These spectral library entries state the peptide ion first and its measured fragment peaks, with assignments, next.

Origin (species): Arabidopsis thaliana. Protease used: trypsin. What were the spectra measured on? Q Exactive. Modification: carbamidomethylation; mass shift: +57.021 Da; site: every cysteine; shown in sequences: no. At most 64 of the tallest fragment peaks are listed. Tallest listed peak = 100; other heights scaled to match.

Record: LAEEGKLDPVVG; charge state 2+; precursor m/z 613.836
477.255 (I=18) b_9^2+
511.286 (I=14)
610.349 (I=8)
628.336 (I=10) b_6
654.310 (I=10)
672.322 (I=11)
741.410 (I=15) b_7
769.375 (I=16)
784.442 (I=12) y_8
838.433 (I=19) b_8-H2O
850.421 (I=12)
856.444 (I=64) b_8
868.437 (I=26)
953.489 (I=23) b_9
1052.563 (I=100) b_10
Confidence: 99%